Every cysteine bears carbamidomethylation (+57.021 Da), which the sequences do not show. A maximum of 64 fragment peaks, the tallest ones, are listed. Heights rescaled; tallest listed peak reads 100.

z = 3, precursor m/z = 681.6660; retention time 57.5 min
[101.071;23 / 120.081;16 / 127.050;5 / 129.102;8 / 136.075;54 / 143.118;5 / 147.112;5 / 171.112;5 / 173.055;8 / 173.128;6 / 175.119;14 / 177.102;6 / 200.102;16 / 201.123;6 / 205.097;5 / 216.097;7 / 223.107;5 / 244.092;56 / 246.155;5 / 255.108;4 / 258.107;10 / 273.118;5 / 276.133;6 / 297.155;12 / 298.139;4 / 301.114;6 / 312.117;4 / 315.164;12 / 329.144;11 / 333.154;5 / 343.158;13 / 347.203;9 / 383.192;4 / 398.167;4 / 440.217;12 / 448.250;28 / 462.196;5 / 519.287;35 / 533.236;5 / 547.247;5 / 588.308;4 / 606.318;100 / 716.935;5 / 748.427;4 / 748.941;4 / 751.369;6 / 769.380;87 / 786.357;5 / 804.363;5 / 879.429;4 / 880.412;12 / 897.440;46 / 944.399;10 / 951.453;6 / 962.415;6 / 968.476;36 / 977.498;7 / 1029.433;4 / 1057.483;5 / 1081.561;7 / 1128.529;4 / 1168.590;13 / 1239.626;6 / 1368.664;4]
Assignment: GDAVGFQEASLAQYSATTAR
How sure: very high, 99%
Theoretical neutral mass: 2041.9705 Da | Precursor error: +2.8 ppm | Intensity explained: 87% | Backbone bonds with an ion: 17 of 19 | Residues whose order the peaks leave open: G1-D2, G5-F6
Matched peaks: 175.119 y1; 246.155 y2; 347.203 y3; 448.250 y4; 519.287 y5; 606.318 y6; 769.380 y7; 897.440 y8; 968.476 y9; 1081.561 y10; 1168.590 y11; 1239.626 y12; 1368.664 y13; 173.055 b2; 244.092 b3; 343.158 b4; 547.247 b6; 962.415 b10; 588.308 y6-H2O; 751.369 y7-H2O; 879.429 y8-H2O; 880.412 y8-NH3; 440.217 y8-H2O^2+; 951.453 y9-NH3; 944.399 b10-H2O; 1057.483 b11-H2O; 1128.529 b12-H2O; 216.097 a3; 315.164 a4; 143.118 int. AV-CO; 171.112 int. AV; 173.128 int. SL-CO; 177.102 int. GF-CO; 200.102 int. AQ; 201.123 int. SL; 205.097 int. GF; 258.107 int. QE; 276.133 int. FQ; 329.144 int. QEA; 333.154 int. GFQ; 462.196 int. GFQE; 101.071 immonium Q; 120.081 immonium F; 136.075 immonium Y

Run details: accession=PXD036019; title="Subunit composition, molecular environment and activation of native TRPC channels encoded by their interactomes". Species listed for the study: Mus musculus and Rattus norvegicus. Experimental condition: material: brain plasma membrane-enriched fraction; genotype: TRPC1 knockout; treatment: affinity purification with anti-TRPC1 antibodies (1A+1B); extract: solubilised in ComplexioLyte CL-91. The enzyme used for digestion was trypsin.